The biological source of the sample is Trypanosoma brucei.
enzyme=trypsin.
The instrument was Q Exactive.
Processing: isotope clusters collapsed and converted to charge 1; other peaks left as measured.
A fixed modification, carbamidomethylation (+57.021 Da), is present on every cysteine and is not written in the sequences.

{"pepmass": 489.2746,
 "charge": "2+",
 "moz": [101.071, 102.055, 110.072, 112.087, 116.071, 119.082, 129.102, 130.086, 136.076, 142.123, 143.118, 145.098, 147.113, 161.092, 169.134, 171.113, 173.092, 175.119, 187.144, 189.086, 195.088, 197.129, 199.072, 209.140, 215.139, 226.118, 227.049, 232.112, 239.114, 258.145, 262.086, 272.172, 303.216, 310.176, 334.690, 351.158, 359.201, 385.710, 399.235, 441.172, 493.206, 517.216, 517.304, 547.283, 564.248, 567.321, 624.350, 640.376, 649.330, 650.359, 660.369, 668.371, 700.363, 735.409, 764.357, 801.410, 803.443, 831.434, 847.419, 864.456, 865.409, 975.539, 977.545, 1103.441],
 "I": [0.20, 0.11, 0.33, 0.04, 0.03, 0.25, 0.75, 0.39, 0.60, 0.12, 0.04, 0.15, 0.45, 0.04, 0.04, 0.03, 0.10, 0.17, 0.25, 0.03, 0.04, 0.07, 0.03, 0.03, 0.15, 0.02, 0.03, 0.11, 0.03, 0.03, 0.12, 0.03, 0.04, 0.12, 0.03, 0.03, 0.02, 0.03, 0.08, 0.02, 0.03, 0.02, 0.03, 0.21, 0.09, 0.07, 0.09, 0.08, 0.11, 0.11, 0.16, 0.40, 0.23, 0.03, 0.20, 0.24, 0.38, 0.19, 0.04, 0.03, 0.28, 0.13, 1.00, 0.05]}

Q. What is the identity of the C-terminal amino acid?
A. That is lysine (K).

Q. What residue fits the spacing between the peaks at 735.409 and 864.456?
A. The observed gap, 129.047, agrees with the residue mass of glutamate (E), 129.043.

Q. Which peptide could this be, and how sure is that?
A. {"LERPATYK": "near certain"}

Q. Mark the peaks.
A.
102.055 → immonium E
112.087 → immonium R-NH3
129.102 → y1-H2O
130.086 → y1-NH3
136.076 → immonium Y
147.113 → y1
215.139 → a2
310.176 → y2
334.690 → b6²⁺
359.201 → y6-H2O²⁺
399.235 → b3
567.321 → b5
640.376 → a6
650.359 → b6-H2O
668.371 → b6
735.409 → y6
803.443 → a7
831.434 → b7
864.456 → y7
977.545 → p

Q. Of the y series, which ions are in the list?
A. y1, y2, y6 and y7.

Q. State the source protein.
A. Glyceraldehyde-3-phosphate dehydrogenase, cytosolic (P10097), residues 247 to 254.

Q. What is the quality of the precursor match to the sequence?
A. m/z (calc) = 489.2744; error = +0.5 ppm.

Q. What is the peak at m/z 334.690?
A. The identity of the m/z 334.690 peak is b6²⁺: the first 6 residues (LERPAT), charge 2+.